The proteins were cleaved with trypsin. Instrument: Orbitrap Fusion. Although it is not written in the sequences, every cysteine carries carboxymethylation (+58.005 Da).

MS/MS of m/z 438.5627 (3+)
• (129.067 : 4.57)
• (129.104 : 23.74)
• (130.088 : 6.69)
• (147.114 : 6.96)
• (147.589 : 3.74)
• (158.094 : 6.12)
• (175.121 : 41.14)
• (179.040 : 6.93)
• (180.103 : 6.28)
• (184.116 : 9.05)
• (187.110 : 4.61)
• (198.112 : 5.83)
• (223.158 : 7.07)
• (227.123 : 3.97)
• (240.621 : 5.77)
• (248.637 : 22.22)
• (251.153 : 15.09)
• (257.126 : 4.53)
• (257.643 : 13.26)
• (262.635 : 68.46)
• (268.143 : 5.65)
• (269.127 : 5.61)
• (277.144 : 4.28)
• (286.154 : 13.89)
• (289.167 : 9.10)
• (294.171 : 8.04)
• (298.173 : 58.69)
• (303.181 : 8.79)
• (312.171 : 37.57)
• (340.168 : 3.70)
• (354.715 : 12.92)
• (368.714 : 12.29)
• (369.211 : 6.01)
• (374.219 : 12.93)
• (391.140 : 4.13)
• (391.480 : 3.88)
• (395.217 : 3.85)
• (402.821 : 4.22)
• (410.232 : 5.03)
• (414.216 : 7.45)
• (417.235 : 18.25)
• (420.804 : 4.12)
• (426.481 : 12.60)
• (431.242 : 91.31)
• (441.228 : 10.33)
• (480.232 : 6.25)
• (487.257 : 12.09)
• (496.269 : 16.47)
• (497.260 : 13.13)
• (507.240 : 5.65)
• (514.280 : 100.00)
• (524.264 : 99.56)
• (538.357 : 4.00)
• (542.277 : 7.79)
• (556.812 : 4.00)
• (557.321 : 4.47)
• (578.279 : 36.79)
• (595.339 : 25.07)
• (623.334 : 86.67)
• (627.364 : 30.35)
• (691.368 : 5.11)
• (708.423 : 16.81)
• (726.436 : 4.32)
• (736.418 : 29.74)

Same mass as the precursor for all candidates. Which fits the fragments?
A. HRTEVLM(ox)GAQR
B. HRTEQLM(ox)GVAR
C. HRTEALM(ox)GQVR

HRTEVLM(ox)GAQR (A).

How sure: secure, 99%
Peaks accounted for:
175.121	y1 +R
303.181	y2 +Q
374.219	y3 +A
431.242	y4 +G
578.279	y5 +M(ox)
691.368	y6 +L
294.171	b2 +HR
147.589	b2^2
395.217	b3 +T
198.112	b3^2
524.264	b4 +E
262.635	b4^2
623.334	b5 +V
312.171	b5^2
736.418	b6 +L
368.714	b6^2
158.094	y1-17
286.154	y2-17
414.216	y4-17
514.280	y5-64
627.364	y6-64
726.436	y7-64
277.144	b2-17
507.240	b4-17
497.260	b9-18^2
496.269	a4
595.339	a5
708.423	a6
417.235	prec-64^3
129.067	internal GA
257.126	internal GAQ